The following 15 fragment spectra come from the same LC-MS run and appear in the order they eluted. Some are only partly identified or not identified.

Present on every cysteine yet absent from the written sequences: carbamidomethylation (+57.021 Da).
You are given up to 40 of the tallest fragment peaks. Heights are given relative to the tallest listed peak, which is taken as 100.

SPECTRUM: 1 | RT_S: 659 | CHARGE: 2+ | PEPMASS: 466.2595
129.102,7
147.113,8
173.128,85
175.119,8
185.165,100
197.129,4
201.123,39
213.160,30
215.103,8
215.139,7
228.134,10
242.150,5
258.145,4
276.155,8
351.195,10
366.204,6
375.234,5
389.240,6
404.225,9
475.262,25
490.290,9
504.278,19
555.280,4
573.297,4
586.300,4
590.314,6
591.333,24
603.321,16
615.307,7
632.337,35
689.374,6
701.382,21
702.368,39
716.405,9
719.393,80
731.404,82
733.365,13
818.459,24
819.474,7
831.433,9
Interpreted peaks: 175.119 y1 +R | 375.234 y3 +SL | 504.278 y4 +E | 632.337 y5 +Q | 731.404 y6 +V | 366.204 y6++ | 201.123 b2 +TV | 615.307 y5-NH3 | 173.128 a2
Candidates:
  TVVQESLR (prob. 75%)
Further peaks fit a co-eluting peptide: LVQTTLEK, 2+, precursor 466.28. Ions: 147.113 y1 | 213.160 b2 | 276.155 y2 | 389.240 y3 | 490.290 y4 | 591.333 y5 | 719.393 y6 | 818.459 y7

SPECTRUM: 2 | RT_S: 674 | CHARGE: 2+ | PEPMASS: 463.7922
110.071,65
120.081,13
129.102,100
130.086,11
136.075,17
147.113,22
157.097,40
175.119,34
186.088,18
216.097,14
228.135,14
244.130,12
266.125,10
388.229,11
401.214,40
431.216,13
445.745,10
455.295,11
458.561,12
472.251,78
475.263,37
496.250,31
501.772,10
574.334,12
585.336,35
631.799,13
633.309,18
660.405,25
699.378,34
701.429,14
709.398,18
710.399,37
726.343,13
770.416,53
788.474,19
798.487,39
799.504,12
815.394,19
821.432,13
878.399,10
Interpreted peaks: 175.119 y1 +R | 388.229 y4 +VGG | 701.429 y7 +SLL | 798.487 y8 +P
Candidates:
  KPSLLVGGR (prob. 85%)
Bond coverage: 4 of 8
Protein: Nucleolar protein 16 (nop16, A0A6A4RJV3)
Protein's organism: Scophthalmus maximus
Order not shown by the fragments: S3-L5, V6-G8
Further peaks fit a co-eluting peptide: GVANIAPER, 2+, precursor 463.76. Ions: 157.097 b2 | 228.135 b3 | 401.214 y3 | 472.251 y4 | 585.336 y5 | 699.378 y6 | 770.416 y7

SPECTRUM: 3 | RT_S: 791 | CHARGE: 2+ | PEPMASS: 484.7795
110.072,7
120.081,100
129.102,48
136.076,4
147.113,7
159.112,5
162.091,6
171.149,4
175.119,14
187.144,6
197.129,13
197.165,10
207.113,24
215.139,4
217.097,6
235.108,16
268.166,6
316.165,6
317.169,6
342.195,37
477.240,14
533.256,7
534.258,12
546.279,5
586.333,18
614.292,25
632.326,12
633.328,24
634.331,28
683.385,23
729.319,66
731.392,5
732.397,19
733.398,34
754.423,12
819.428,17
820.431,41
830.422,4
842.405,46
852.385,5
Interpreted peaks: 175.119 y1 +R | 586.333 y5 | 683.385 y6 +P | 342.195 y6++ | 754.423 y7 +A | 215.139 b2 +LT | 197.129 b2-H2O | 268.166 b3-H2O | 187.144 a2
Candidates:
  LTAPPVNTR (prob. 85%)
Bond coverage: 4 of 8
Order not shown by the fragments: L1-T2, P5-T8

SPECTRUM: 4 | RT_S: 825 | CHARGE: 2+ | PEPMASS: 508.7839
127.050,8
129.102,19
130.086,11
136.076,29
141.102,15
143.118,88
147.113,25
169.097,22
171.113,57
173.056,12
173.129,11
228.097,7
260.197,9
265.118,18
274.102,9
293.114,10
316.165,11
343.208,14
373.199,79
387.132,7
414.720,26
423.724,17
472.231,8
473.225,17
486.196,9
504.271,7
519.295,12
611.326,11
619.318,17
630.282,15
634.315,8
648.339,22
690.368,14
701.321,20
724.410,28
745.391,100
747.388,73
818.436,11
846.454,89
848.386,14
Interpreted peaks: none made
Candidates: unassigned

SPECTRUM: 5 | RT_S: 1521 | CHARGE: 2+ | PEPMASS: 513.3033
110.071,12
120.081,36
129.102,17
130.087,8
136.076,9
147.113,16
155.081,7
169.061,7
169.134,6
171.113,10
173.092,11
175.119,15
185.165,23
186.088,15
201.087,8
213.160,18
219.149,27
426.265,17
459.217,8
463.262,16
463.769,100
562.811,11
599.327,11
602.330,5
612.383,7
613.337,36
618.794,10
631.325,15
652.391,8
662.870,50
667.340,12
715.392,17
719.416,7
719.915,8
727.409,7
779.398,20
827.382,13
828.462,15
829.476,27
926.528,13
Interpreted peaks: 147.113 y1 +K | 829.476 y8 | 926.528 y9 +P | 463.769 y9++ | 667.340 b7 | 129.102 y1-H2O | 130.087 y1-NH3 | 169.134 a2
Candidates:
  VPGDQGLVLK (prob. 80%)

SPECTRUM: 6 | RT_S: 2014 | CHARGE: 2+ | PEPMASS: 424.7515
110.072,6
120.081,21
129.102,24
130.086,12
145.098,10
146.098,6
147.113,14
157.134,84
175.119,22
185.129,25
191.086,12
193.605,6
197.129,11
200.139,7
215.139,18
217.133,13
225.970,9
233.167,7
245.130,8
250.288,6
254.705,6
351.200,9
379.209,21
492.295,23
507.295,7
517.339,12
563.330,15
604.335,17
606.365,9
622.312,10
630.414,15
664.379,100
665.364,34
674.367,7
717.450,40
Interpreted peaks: 175.119 y1 +R | 379.209 y3 +GF | 492.295 y4 +L | 563.330 y5 +A | 664.379 y6 +T | 185.129 b2 +AI | 157.134 a2 | 197.129 int. IT-H2O | 215.139 int. IT | 120.081 F immonium
Candidates:
  AITALGFR (prob. 85%)
Bond coverage: 5 of 7
Order not shown by the fragments: A1-I2, G6-F7

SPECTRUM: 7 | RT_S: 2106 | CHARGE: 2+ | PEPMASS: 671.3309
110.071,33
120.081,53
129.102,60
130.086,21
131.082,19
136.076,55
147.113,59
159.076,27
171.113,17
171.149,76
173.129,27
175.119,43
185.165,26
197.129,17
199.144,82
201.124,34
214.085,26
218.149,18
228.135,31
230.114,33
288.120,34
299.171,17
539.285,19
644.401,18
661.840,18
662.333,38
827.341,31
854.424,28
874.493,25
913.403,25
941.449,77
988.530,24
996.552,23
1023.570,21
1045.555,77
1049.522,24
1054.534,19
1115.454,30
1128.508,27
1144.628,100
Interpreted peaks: 175.119 y1 +R | 854.424 y8 | 941.449 y9 +S | 1054.534 y10 +I | 159.076 b2 +SA | 288.120 b3 +E | 131.082 a2 | 662.333 precursor-H2O++ | 136.076 Y immonium
Candidates:
  SAEISGSIAGYMR (prob. 70%)
Further peaks fit a co-eluting peptide: VVVGNTEVGIEVK, 2+, precursor 671.88. Ions: 147.113 y1 | 199.144 b2 | 644.401 y6 | 874.493 y8 | 988.530 y9 | 1045.555 y10 | 1144.628 y11

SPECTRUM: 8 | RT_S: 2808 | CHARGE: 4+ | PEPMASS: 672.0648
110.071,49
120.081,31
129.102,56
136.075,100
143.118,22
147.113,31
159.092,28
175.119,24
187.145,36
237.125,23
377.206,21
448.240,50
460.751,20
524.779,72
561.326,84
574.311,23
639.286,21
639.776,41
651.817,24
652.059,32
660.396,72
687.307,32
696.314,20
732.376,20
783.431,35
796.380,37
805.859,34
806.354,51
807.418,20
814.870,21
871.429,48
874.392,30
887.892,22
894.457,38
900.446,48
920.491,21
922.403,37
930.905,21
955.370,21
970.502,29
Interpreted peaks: 147.113 y1 +K | 377.206 y3 +TE | 448.240 y4 +A | 561.326 y5 +L | 660.396 y6 +V | 807.418 y7 +M(ox) | 894.457 y8 +S | 814.870 b14++ | 129.102 y1-H2O | 955.370 b8-NH3 | 639.286 b11-H2O++ | 639.776 b11-NH3++ | 696.314 b12-NH3++ | 805.859 b14-H2O++ | 806.354 b14-NH3++ | 887.892 b15-NH3++ | 930.905 b16-H2O++ | 110.071 H immonium | 136.075 Y immonium | 159.092 W immonium
Candidates:
  QAWGNHYDVHSLYGYSM(ox)VLATEK (prob. 90%)
Bond coverage: 8 of 22
Order not shown by the fragments: Q1-G14, T21-E22

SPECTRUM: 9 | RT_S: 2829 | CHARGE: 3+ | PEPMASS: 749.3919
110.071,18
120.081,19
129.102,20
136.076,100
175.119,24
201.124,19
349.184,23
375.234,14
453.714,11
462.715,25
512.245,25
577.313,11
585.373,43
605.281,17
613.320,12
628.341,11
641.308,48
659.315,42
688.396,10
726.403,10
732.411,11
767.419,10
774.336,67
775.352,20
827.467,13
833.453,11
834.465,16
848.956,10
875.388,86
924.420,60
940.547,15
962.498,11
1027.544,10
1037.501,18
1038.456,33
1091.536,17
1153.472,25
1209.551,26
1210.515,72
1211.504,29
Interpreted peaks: 175.119 y1 +R | 375.234 y3 +SI | 585.373 y5 +PI | 732.411 y6 +M(ox) | 833.453 y7 +T | 962.498 y8 +E | 1091.536 y9 +E | 613.320 b6 | 726.403 b7 +L | 827.467 b8 +T | 940.547 b9 +L | 1027.544 b19-H2O++
Candidates:
  KANEGLLTLSQEETM(ox)PISIR (prob. 99%)
Bond coverage: 11 of 19
Protein: Gamma-secretase subunit APH-1 (aph1b, A0A2U9BB26)
Protein's organism: Scophthalmus maximus
Order not shown by the fragments: K1-L6, S10-Q11, P16-I17, S18-I19

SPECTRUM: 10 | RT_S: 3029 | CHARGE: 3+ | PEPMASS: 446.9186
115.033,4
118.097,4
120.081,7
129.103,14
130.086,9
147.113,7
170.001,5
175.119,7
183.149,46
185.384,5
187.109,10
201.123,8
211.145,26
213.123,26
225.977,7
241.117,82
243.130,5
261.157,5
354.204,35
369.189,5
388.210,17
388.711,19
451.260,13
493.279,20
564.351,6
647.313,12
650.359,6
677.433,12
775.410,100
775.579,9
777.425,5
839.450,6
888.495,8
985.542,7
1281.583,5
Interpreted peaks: none made
Candidates: unassigned

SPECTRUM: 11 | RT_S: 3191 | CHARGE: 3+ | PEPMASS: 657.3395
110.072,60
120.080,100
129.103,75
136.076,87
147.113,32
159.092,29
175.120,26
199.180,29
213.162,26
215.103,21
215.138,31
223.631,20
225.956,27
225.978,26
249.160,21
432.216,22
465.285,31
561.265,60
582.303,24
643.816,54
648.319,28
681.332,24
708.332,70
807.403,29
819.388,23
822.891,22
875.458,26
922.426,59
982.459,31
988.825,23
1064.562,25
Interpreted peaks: 175.120 y1 +R | 432.216 y4 +AAD | 561.265 y5 +E | 708.332 y6 +F | 807.403 y7 +V | 922.426 y8 +D | 215.138 b2 +TL | 465.285 b4 +HI | 582.303 b11++ | 215.103 int. DV | 110.072 H immonium | 120.080 F immonium
Candidates:
  TLHIPSGQTLDVFEAADR (prob. 90%)
Bond coverage: 8 of 17
Order not shown by the fragments: T1-L2, H3-I4, P5-L10, A15-D17

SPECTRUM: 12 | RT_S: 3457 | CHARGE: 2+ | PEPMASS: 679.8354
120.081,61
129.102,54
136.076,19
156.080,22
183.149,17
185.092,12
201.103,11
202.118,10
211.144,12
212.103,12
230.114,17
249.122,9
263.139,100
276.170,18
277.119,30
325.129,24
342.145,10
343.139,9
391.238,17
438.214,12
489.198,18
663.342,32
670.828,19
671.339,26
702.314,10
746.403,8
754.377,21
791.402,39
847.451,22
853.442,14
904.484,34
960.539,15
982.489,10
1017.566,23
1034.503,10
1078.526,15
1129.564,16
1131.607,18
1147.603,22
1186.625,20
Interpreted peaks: none made
Candidates: none found

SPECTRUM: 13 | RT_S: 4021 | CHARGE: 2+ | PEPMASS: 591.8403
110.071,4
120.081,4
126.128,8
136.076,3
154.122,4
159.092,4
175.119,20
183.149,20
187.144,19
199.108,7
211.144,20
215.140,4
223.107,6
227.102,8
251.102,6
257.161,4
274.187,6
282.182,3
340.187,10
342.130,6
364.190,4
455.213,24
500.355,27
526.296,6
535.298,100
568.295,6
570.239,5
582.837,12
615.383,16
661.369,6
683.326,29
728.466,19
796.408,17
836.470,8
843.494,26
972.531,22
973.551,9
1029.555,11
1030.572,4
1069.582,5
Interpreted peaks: none made
Candidates: unidentified

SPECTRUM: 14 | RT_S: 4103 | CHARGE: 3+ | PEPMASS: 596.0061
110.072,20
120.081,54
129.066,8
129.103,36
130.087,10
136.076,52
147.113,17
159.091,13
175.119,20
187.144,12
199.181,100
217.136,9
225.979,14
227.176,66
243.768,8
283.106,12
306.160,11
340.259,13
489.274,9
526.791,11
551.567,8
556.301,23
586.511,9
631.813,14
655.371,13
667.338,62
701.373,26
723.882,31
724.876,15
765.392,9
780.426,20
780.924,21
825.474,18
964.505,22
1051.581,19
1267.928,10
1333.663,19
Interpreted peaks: 147.113 y1 +K | 1333.663 y11 | 667.338 y11++ | 723.882 y12++ +L | 780.426 y13++ +L | 227.176 b2 +LL | 340.259 b3 +L | 129.103 y1-H2O | 130.087 y1-NH3 | 199.181 a2 | 780.924 y13++ iso1
Candidates:
  LLLLILGCAVQCERK (prob. 80%)

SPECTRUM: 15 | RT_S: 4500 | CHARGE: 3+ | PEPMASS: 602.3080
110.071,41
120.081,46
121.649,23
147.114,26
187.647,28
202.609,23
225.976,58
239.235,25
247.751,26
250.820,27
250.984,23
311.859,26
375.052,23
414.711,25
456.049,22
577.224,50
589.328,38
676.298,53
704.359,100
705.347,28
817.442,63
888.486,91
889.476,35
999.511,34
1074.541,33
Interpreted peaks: 147.114 y1 +K | 589.328 y5 | 704.359 y6 +D | 817.442 y7 +I | 888.486 y8 +A | 577.224 b5 | 676.298 b6 +V | 999.511 y9-NH3
Candidates:
  SCVTEVIQAIDNQLSK (prob. 90%)
Bond coverage: 7 of 15
Order not shown by the fragments: S1-E5, I7-Q8, N12-S15

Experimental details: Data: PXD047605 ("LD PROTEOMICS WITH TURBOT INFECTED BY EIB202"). The sample was taken from Scophthalmus maximus. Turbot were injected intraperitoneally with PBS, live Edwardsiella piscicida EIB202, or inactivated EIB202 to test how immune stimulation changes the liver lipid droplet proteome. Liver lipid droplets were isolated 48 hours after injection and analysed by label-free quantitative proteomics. Conditions of this sample: material: liver lipid droplets; time: 48 hours post-injection; treatment: PBS injection (control). Cleavage enzyme: trypsin. The instrument was Q Exactive HF, and the fragmentation method was HCD.